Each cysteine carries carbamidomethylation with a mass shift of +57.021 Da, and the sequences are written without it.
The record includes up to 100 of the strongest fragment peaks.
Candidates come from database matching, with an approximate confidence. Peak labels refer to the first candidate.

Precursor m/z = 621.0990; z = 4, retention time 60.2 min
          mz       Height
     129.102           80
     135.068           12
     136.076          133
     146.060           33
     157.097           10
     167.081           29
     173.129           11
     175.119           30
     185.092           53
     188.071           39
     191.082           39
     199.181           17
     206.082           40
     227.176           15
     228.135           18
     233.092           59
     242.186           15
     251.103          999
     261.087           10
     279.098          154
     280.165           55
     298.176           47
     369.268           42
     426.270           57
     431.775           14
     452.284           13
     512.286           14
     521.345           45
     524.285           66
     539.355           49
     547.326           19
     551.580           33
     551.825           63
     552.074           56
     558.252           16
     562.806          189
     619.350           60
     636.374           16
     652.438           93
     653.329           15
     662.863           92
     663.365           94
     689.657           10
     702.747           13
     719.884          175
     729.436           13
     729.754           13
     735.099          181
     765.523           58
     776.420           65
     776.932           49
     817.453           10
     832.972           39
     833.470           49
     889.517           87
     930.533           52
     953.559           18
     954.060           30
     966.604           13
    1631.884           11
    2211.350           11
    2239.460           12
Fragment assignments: y1 = 175.119; y4 = 524.285; y5 = 653.329; y8++ = 512.286; y9++ = 562.806; y10++ = 619.350; y11++ = 662.863; y12++ = 719.884; y13++ = 776.420; y14++ = 832.972; y15++ = 889.517; y16++ = 953.559; y18+++ = 702.747; y19+++ = 735.099; y19++++ = 551.580; b2 = 279.098; b7 = 817.453; b8 = 930.533; b2-H2O = 261.087; b5-H2O = 558.252; a2 = 251.103; int(PS-CO) = 157.097; int(PS-H2O) = 167.081; int(PS) = 185.092; int(LI-CO) = 199.181; int(LI) = 227.176; int(IN) = 228.135; int(IK) = 242.186; int(PSI-H2O) = 280.165; int(PSI) = 298.176; int(PSIK) = 426.270; int(PSIKL) = 539.355; int(PSIKLI) = 652.438; imm Y = 136.076; y19++++ M+1 = 551.825; y19++++ M+2 = 552.074; y11++ M+1 = 663.365; y14++ M+1 = 833.470; y16++ M+1 = 954.060
First choice: DYPSIKLIINSITTRIEFTTR
Est. probability: 0.99
Molecular formula: C112H185N29O34 | Calculated mass: 2480.3639 Da | Mass error: +1.2 ppm | Intensity explained: 83% | Backbone bonds with an ion: 14 of 20 | Species: Homo sapiens | Observed mass: 2480.367 Da | Stretches of unproven order: D1-Y2, S4-I5, T14-I16, F18-T20

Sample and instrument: Sample: Homo sapiens. Proteins were cut into peptides with trypsin. For these spectra the fragmentation method was HCD.